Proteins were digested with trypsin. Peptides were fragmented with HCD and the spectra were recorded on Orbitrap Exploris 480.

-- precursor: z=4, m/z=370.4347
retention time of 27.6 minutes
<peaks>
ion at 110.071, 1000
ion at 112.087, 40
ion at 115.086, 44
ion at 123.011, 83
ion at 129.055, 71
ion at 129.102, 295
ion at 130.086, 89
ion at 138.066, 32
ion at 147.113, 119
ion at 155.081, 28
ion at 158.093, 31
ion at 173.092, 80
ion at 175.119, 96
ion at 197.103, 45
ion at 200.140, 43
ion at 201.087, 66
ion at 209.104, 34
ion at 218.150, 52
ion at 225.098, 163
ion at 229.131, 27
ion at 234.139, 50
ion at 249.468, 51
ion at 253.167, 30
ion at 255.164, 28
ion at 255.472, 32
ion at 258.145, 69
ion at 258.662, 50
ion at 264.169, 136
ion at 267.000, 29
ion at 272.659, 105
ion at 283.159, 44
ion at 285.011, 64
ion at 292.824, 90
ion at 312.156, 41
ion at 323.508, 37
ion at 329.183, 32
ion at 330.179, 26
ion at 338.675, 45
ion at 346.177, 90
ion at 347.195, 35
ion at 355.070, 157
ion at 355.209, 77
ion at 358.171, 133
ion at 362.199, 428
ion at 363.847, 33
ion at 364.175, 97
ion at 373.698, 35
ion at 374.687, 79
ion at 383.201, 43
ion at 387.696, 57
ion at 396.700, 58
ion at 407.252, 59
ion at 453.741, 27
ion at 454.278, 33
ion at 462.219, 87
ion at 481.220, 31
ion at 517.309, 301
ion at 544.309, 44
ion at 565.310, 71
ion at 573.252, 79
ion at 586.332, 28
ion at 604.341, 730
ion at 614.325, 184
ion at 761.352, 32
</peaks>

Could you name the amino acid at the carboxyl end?
Lysine (K)

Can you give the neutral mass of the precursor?
That works out to 1477.710 Da: (m/z − 1.00728) × 4.

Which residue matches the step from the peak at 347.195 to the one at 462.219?
The residue matching the gap of 115.024 is aspartate (D), residue mass 115.027.

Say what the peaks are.
110.071 is Imm-H; 112.087 is Imm-R-NH3; 129.102 is y1-H2O; 130.086 is y1-NH3; 147.113 is y1; 258.145 is y2-H2O; 272.659 is b4²⁺; 329.183 is y3-H2O; 346.177 is b5²⁺; 347.195 is y3; 387.696 is b6-H2O²⁺; 396.700 is b6²⁺; 407.252 is b3; 462.219 is y4; 544.309 is b4; 573.252 is y5-NH3

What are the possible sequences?
RHIHM[+15.9949]TPQDAEK
Posterior probability: 0.99
Alternatives: none in contention

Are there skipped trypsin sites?
missed=1; after R1.

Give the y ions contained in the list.
y1, y3 and y4.

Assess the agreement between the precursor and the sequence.
Compared with the calculated m/z (370.4347), the error amounts to +0.1 ppm.

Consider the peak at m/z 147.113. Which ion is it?
m/z 147.113 is due to y1, that is, the last residue (K), charge 1+.